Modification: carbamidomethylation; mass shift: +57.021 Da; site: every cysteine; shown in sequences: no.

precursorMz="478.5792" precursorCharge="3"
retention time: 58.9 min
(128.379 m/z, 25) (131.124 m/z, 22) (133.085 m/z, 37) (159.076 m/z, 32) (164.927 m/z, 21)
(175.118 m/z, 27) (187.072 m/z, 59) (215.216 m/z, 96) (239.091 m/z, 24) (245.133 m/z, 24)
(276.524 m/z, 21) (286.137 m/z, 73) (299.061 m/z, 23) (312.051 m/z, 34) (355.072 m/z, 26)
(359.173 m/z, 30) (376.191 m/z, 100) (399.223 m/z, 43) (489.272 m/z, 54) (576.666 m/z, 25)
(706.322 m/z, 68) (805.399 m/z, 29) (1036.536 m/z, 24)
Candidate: DAVLMVVGCLGSGR
How sure: 0.99
Calculated mass: 1432.7167 Da
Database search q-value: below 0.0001
Protein's organism: Mycobacterium tuberculosis
Neutral mass: 1432.716 Da
Order taken from the database: D1-A2, M5-V6, G8-C9, G11-G13
Marked peaks: 159.076 a2+ | 175.118 y1+ | 187.072 b2+ | 286.137 b3+ | 359.173 y4-NH3+ | 376.191 y4+ | 399.223 b4+ | 489.272 y5+ | 706.322 y7+ | 805.399 y8+

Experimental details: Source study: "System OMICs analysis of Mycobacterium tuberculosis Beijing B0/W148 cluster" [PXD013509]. Source organism: Mycobacterium tuberculosis. Cells grown statically in Middlebrook 7H9 with OADC, bead-beating lysis, SDS/DTT, 1D SDS-PAGE, in-gel trypsin digestion (fractionated or total load), C18 cleanup; nano-LC C18 with Q Exactive HF, data-dependent top-25 HCD. Sample details: material: cells; medium: Middlebrook 7H9 with OADC; extract: whole-cell lysate, in-gel trypsin digest. Enzyme: trypsin.